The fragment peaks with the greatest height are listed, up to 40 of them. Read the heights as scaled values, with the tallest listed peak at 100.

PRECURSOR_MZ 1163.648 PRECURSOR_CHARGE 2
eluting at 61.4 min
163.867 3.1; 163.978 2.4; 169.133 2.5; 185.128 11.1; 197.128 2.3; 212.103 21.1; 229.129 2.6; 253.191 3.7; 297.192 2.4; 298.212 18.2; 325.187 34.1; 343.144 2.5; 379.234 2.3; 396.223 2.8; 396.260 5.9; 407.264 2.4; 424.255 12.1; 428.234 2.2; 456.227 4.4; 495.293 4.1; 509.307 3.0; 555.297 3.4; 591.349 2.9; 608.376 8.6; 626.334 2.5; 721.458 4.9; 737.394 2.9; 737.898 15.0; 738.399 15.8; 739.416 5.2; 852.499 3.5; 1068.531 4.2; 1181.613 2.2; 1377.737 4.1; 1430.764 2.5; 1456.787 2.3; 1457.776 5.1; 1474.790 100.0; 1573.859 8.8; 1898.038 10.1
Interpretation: ALIMPNLVPPVITTEQALSYR
Chance of being right: 90%
Close rivals: none
Elemental formula: C106H176N26O30S
Calculated monoisotopic mass: 2325.2766 Da
Intensity explained: 80%
Organism: Aliivibrio salmonicida
Precursor neutral mass: 2325.281 Da
Ion assignments: 1474.790 y13, 325.187 int PNL, 212.103 int PN, 298.212 b3, 738.399 y13^2 13C, 737.898 y13^2, 424.255 int PNLV, 185.128 b2, 1898.038 y17, 1573.859 y14, 456.227 int IMPN, 1068.531 y9, 1377.737 y12, 852.499 b8, 737.394 y6, 169.133 int VP-CO, 343.144 int MPN, 407.264 int LVPP, 1456.787 y13-H2O, 197.128 int VP, 1181.613 y10

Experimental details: Source organism: Aliivibrio salmonicida LFI1238. Sample conditions: strain: LFI1238; medium: minimal medium with 1% beta-chitin as sole carbon source; time: mid-exponential phase. Proteins were digested with trypsin. Fragmentation: HCD; instrument: Q Exactive.